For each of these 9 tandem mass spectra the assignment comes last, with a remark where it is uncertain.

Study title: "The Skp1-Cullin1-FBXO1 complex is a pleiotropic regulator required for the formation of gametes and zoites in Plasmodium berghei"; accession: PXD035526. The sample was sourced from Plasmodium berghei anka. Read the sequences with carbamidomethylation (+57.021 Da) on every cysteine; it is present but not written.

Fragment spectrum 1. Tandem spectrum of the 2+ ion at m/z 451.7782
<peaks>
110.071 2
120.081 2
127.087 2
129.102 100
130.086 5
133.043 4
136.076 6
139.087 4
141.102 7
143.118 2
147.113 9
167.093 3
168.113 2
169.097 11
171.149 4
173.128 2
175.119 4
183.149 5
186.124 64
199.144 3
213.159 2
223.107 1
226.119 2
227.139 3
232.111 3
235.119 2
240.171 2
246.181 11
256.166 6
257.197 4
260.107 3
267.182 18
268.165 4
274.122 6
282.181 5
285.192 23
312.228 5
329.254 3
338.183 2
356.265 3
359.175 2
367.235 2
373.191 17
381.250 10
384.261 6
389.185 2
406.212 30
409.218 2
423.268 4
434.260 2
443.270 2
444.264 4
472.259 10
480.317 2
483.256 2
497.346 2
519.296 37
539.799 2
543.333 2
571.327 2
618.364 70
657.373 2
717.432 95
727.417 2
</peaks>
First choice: GKVVLCVK
Match confidence: almost certain
Other candidates: none close
Modified residues: only the fixed ones; Precursor error: -0.1 ppm
Annotated peaks:
129.102  y1-H2O
130.086  y1-NH3
133.043  immonium C(cam)
147.113  y1
168.113  b2-H2O
169.097  b2-NH3
171.149  VV-CO internal
186.124  b2
199.144  VV internal
213.159  VL internal
232.111  CV-CO internal
240.171  b5-H2O++
246.181  y2
257.197  a3
260.107  CV internal
267.182  b3-H2O
268.165  b3-NH3
274.122  LC internal
285.192  b3
312.228  VVL internal
356.265  a4
367.235  b4-NH3
373.191  VLC internal
384.261  b4
389.185  y3-NH3
406.212  y3
423.268  y7++
472.259  VVLC internal
480.317  b5-NH3
497.346  b5
519.296  y4
618.364  y5
657.373  b6
717.432  y6

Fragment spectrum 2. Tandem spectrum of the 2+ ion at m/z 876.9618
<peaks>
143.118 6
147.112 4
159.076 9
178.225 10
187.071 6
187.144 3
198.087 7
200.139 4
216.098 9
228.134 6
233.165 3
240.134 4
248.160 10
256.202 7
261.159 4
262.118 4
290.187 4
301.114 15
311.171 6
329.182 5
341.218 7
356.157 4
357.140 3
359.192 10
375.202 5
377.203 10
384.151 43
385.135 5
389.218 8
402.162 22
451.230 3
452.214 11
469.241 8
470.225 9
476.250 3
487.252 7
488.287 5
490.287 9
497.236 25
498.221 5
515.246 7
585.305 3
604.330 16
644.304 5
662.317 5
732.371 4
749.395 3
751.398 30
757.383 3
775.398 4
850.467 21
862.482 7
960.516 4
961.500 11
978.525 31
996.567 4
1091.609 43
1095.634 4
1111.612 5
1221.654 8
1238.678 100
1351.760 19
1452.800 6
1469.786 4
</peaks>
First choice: N[Deamidated]ANTIFLQVFNIETK
Match confidence: almost certain
Other candidates: none close
Modified residues: deamidation on N1; Precursor error: -0.2 ppm
Annotated peaks:
147.112  y1
159.076  a2
187.071  b2
198.087  NT-H2O internal
200.139  QV-CO internal
216.098  NT internal
228.134  QV internal
233.165  IF-CO internal
248.160  y2
261.159  IF internal
262.118  FN internal
301.114  b3
311.171  NTI-H2O internal
329.182  NTI internal
341.218  LQV internal
359.192  y3-H2O
375.202  QVF internal
377.203  y3
384.151  b4-H2O
385.135  b4-NH3
389.218  FLQ internal
402.162  b4
476.250  NTIF internal
487.252  a5
488.287  FLQV internal
490.287  y4
497.236  b5-H2O
498.221  b5-NH3
515.246  b5
604.330  y5
644.304  b6-H2O
662.317  b6
751.398  y6
757.383  b7-H2O
775.398  b7
850.467  y7
960.516  y8-H2O
961.500  y8-NH3
978.525  y8
1091.609  y9
1221.654  y10-NH3
1238.678  y10
1351.760  y11
1452.800  y12

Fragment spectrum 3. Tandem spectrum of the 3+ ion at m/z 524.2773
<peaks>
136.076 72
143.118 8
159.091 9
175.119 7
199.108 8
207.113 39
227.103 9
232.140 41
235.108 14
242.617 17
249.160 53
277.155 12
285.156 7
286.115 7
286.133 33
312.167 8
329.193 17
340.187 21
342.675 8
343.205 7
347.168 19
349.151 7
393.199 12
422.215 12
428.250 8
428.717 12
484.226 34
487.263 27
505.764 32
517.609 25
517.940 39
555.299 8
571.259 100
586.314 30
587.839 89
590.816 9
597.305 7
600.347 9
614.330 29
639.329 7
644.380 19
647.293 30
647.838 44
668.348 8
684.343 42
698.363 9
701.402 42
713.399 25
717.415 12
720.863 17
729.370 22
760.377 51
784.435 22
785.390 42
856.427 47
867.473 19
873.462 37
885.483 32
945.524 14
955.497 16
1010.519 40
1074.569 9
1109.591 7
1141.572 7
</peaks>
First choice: LYNAVHILCGTPGR
Match confidence: almost certain
Other candidates: none close
Modified residues: only the fixed ones; Precursor error: +0.9 ppm
Annotated peaks:
136.076  immonium Y
175.119  y1
199.108  TP internal
207.113  y4-NH3++
232.140  y2
249.160  a2
277.155  b2
285.156  NAV internal
312.167  y3-NH3
329.193  y3
349.151  YNA internal
422.215  NAVH internal
428.717  y8-NH3++
487.263  y5
505.764  y9++
555.299  y10++
590.816  y11++
639.329  y12-NH3++
647.293  y6
647.838  y12++
698.363  b6
720.863  y13-NH3++
729.370  y13++
760.377  y7
856.427  y8-NH3
873.462  y8
1010.519  y9
1109.591  y10
1141.572  b10

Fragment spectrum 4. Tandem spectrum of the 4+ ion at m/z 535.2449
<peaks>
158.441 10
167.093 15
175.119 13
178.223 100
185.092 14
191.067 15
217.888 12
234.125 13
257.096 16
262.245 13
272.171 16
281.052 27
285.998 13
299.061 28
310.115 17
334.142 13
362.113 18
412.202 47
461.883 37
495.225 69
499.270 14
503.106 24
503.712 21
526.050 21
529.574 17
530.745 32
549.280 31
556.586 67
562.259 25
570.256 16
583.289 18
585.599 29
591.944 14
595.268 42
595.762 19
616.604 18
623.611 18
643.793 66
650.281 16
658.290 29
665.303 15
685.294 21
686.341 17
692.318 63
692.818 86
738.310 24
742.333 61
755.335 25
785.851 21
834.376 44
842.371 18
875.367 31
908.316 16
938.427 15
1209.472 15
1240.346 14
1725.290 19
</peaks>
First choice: KYYN[Deamidated]NAPPHNDHHNYPR
Match confidence: highly likely
Other candidates: KYYNN[Deamidated]APPHNDHHNYPR (less likely)
Same sequence; the site is what is uncertain.
Modified residues: deamidation on N4; Precursor error: -0.4 ppm
Annotated peaks (best match):
175.119  y1
272.171  y2
334.142  b5-NH3++
412.202  y6++
461.883  y11+++
530.745  p-H2O++++
549.280  y4
570.256  b4
595.268  y9++
595.762  y9++ isotope
643.793  y10++
658.290  b11++
686.341  y5
692.318  y11++
692.818  y11++ isotope
738.310  b6-NH3
755.335  b6
834.376  b7-H2O
842.371  y14++
938.427  y7

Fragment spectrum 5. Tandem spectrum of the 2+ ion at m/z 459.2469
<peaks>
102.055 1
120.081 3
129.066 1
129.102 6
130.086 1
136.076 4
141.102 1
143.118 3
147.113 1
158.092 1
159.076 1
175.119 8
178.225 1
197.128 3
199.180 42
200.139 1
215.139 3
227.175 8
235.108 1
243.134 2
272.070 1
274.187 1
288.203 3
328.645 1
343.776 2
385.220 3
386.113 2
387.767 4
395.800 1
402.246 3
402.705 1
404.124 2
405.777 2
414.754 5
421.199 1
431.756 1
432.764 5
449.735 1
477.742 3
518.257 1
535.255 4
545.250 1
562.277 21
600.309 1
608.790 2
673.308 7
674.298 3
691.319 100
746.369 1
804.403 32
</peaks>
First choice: IIECNLR
Match confidence: almost certain
Other candidates: none close
Modified residues: only the fixed ones; Precursor error: -0.9 ppm
Annotated peaks:
102.055  immonium E
158.092  y1-NH3
175.119  y1
199.180  a2
215.139  IE-CO internal
227.175  b2
243.134  IE internal
288.203  y2
385.220  y3-NH3
386.113  ECN-H2O internal
402.246  y3
402.705  y6++
404.124  ECN internal
545.250  y4-NH3
562.277  y4
673.308  y5-H2O
674.298  y5-NH3
691.319  y5
804.403  y6

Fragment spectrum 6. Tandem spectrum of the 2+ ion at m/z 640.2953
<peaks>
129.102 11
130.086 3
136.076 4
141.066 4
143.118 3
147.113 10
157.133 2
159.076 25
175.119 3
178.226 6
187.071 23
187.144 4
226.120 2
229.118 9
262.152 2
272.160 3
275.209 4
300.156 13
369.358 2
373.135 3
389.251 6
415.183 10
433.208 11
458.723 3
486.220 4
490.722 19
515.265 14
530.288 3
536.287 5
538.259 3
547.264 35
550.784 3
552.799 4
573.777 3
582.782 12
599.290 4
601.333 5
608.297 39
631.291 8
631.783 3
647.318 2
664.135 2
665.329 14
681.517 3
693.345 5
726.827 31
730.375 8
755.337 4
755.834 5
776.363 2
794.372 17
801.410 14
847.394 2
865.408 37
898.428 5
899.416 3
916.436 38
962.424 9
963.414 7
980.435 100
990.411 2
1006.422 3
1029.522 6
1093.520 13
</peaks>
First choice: DAIDAEEM[Oxidation]NKK
Match confidence: almost certain
Other candidates: none close
Modified residues: oxidation on M8; Precursor error: -0.1 ppm
Annotated peaks:
129.102  y1-H2O
130.086  y1-NH3
147.113  y1
159.076  a2
187.071  b2
229.118  ID internal
272.160  a3
275.209  y2
300.156  b3
389.251  y3
415.183  b4
433.208  y7++
458.723  y8-CH4SO++
486.220  b5
490.722  y8++
515.265  y9-CH4SO++
536.287  y4
538.259  y9-H2O++
547.264  y9++
550.784  y10-CH4SO++
573.777  y10-H2O++
582.782  y10++
601.333  y5-CH4SO
608.297  p-CH4SO++
631.291  p-H2O++
631.783  p-NH3++
647.318  y5-H2O
665.329  y5
730.375  y6-CH4SO
776.363  y6-H2O
794.372  y6
801.410  y7-CH4SO
847.394  y7-H2O
865.408  y7
916.436  y8-CH4SO
962.424  y8-H2O
963.414  y8-NH3
980.435  y8
1029.522  y9-CH4SO
1093.520  y9

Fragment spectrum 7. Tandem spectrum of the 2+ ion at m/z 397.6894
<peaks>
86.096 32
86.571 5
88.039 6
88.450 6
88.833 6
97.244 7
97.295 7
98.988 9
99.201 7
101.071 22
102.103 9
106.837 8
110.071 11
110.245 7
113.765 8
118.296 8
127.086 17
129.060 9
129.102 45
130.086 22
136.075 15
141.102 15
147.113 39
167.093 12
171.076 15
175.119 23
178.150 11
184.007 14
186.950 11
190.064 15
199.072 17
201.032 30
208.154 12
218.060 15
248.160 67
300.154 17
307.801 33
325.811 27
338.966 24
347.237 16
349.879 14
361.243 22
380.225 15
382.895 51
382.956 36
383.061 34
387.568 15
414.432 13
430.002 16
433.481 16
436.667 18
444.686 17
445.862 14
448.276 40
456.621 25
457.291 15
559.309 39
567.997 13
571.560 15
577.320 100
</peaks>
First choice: GCESITK
Match confidence: almost certain
Other candidates: none close
Modified residues: only the fixed ones; Precursor error: +0.3 ppm
Annotated peaks:
86.096  immonium L/I
129.102  y1-H2O
130.086  y1-NH3
147.113  y1
190.064  a2
218.060  b2
248.160  y2
361.243  y3
448.276  y4
559.309  y5-H2O
577.320  y5

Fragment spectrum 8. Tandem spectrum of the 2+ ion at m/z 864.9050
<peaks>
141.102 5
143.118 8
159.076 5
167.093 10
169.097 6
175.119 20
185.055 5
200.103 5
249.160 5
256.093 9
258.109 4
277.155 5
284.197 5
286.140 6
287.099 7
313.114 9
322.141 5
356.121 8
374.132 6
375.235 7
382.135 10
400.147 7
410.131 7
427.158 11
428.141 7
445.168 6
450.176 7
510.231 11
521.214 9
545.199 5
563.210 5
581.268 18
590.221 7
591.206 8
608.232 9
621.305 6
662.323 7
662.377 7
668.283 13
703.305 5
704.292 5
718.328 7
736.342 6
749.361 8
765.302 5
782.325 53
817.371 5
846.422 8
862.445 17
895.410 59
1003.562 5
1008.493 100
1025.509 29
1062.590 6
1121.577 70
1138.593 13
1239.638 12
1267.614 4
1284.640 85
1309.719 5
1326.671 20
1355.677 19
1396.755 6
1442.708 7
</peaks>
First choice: DGNSAYILINFACDR
Match confidence: almost certain
Other candidates: none close
Modified residues: only the fixed ones; Precursor error: +1.0 ppm
Annotated peaks:
159.076  SA internal
175.119  y1
249.160  YI-CO internal
277.155  YI internal
287.099  b3
322.141  SAY internal
356.121  b4-H2O
374.132  b4
427.158  b5-H2O
428.141  b5-NH3
445.168  b5
450.176  y3
521.214  y4
590.221  b6-H2O
591.206  b6-NH3
608.232  b6
668.283  y5
703.305  b7-H2O
704.292  b7-NH3
765.302  y6-NH3
782.325  y6
817.371  b8-NH3
895.410  y7
1008.493  y8
1121.577  y9
1267.614  y10-NH3
1284.640  y10
1355.677  y11
1442.708  y12

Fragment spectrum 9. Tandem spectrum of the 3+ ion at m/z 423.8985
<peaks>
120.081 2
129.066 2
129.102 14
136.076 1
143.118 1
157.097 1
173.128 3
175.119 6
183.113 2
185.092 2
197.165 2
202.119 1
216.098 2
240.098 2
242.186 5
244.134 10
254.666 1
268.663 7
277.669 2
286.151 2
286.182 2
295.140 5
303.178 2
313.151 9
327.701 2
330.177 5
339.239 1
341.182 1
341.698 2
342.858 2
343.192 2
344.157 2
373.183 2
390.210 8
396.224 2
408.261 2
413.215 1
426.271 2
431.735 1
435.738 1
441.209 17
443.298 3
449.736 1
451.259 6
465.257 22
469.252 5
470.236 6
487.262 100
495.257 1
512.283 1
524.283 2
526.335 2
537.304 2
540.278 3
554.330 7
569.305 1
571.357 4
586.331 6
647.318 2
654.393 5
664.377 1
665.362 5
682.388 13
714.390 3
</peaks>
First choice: KIPSQ[Deamidated]Q[Deamidated]VPSQR
Match confidence: more likely than not
Other candidates: KIPSQQ[Deamidated]VPSQR isolated at M+1 (less likely); KIPSQ[Deamidated]QVPSQR isolated at M+1 (less likely)
Either deamidation, or the instrument picked a heavier isotope.
Annotated peaks (best match):
157.097  PS-CO internal
175.119  y1
185.092  PS internal
216.098  SQ internal
242.186  b2
244.134  y4++
286.151  y2-NH3
295.140  PSQ-H2O internal
303.178  y2
313.151  PSQ internal
339.239  b3
373.183  y3-NH3
390.210  y3
408.261  b4-H2O
426.271  b4
431.735  b8-H2O++
469.252  y4-H2O
470.236  y4-NH3
487.262  y4
537.304  b5-H2O
569.305  y5-NH3
586.331  y5